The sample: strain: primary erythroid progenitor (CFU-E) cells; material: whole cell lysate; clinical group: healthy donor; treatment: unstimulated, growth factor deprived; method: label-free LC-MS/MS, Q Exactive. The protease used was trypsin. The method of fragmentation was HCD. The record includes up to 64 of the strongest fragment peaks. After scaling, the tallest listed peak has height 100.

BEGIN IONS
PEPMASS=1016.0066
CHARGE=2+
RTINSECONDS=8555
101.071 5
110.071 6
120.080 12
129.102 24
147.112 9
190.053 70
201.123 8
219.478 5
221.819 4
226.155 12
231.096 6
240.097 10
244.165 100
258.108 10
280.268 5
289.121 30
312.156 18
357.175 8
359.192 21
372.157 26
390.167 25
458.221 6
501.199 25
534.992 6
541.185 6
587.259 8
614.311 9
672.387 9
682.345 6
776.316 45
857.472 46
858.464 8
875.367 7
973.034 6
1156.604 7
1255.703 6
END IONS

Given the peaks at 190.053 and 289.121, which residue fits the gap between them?
Peak-to-peak difference 99.068; matches valine (V), residue mass 99.068.

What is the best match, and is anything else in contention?
[Acetyl]-M[Oxidation]VTEQEVDAIGQTLVDPK, 0.99

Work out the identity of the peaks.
{"y1": 147.112, "y2": 244.165, "y3": 359.192, "y6": 672.387, "y8": 857.472, "y11": 1156.604, "y12": 1255.703, "b1": 190.053, "b2": 289.121, "b3": 390.167, "b6": 776.316, "b7": 875.367, "y1-H2O": 129.102, "y2-H2O": 226.155, "b3-H2O": 372.157, "b4-H2O": 501.199, "VT internal": 201.123, "TE internal": 231.096, "EQ-H2O internal": 240.097, "EQ internal": 258.108, "VDP internal": 312.156, "QEV internal": 357.175, "VTEQ internal": 458.221, "imm(Q)": 101.071}

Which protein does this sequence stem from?
Deoxyhypusine hydroxylase (DOHH, Q9BU89), residues 1 to 18.

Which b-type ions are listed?
b1, b2, b3, b6 and b7.

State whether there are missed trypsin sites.
It has none.

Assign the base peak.
Peak at m/z 244.165, assigned y2: the last 2 residues (PK), charge 1+.